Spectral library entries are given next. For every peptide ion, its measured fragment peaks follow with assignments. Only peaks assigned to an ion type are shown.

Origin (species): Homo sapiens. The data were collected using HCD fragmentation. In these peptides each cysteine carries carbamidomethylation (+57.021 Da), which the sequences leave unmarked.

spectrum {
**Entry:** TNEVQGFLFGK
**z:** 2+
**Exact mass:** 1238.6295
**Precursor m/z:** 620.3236
        m/z abundance %       label
    120.081          10       Imm-F
    129.103          11      y1-H2O
    130.086           4      y1-NH3
    147.113          10          y1
    186.124           6      y2-H2O
    188.103           8          a2
    198.088           8      b2-H2O
    199.072          21      b2-NH3
    200.139           3 internal-VQ-CO
    201.124           6 internal-EV-CO
    204.135          41          y2
    205.097           3 internal-GF
    211.108           4 internal-EV-H2O
    216.098         100          b2
    226.083           6 internal-NE-H2O
    228.135           7 internal-VQ
    229.118           4 internal-EV
    233.165           2 internal-FL-CO
    244.093          15 internal-NE
    261.160           3 internal-FL
    285.155           3 internal-VQG
    317.147           7          a3
    318.182          13 internal-GFL
    327.130           9      b3-H2O
    328.114          28      b3-NH3
    333.156          10 internal-QGF
    339.166           3 internal-EVQ-H2O
    343.162           7 internal-NEV
    345.141          85          b3
    351.203          54          y3
    357.177           3 internal-EVQ
    416.217           5          a4
    426.199           3      b4-H2O
    427.183          10      b4-NH3
    444.209          11          b4
    464.287          29          y4
    611.360           9          y5
    668.377          71          y6
    779.412          59      y7-NH3
    796.436          61          y7
    895.505          55          y8
   1006.539           6      y9-H2O
   1024.548          39          y9
   1138.587           2         y10
}
Conf.: high, 99%

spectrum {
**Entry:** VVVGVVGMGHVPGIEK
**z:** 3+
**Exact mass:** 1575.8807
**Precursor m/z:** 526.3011
        m/z abundance %       label
    110.072          11       Imm-H
    129.103          45      y1-H2O
    130.087          12      y1-NH3
    147.113          17          y1
    155.082           4 internal-PG
    157.097          10 internal-VG
    171.150         100          a2
    197.129           2 internal-VP
    199.145          62          b2
    256.166          27 internal-VVG
    258.145          10      y2-H2O
    276.155          10          y2
    313.188           5 internal-GVVG
    327.240           9          a4
    355.236          11          b4
    397.209           7 internal-PGIE
    418.734           4        y8++
    446.259           5          y4
    484.261           3        y9++
    512.768          17       y10++
    543.315          79          y5
    553.296           6   y11-H2O++
    557.316           4   b12-H2O++
    562.302          33       y11++
    611.835          10       y12++
    640.347          32       y13++
    642.383          14          y6
    651.377           6       b14++
    681.373           2   y14-NH3++
    689.882          39       y14++
    779.441           6          y7
    836.457          34          y8
    967.510           7          y9
   1024.527          38         y10
   1123.597          10         y11
}
Conf.: high, 99%

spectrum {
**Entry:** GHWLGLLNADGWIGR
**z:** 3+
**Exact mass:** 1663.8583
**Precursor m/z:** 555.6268
        m/z abundance %       label
    158.092           8      y1-NH3
    159.092          32       Imm-W
    175.119           7          y1
    186.087           9 internal-NA
    195.088          24          b2
    215.113           3      y2-NH3
    228.135          14 internal-LN
    232.140          27          y2
    244.109           5 internal-GW
    328.198           5      y3-NH3
    345.225          48          y3
    381.166          28          b3
    531.306          16          y4
    551.274          41          b5
    588.324          99          y5
    636.363          29          a6
    664.355         100          b6
    703.351          85          y6
    749.440           9          a7
    774.387          48          y7
    777.437          30          b7
    870.424           6      y8-H2O
    871.401           6      y8-NH3
    888.435          46          y8
}
Conf.: high, 99%

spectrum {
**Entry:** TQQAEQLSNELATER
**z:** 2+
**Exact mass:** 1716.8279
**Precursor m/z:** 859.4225
        m/z abundance %       label
    175.120          24          y1
    230.114          71          b2
    329.146          18 internal-QAE
    358.173          25          b3
    429.209          18          b4
    476.246          19          y4
    589.329          26          y5
    832.415          24          y7
    919.449         100          y8
   1032.533          61          y9
   1160.593          57         y10
   1289.638          63         y11
   1360.673          77         y12
   1488.737          36         y13
}
Conf.: high, 99%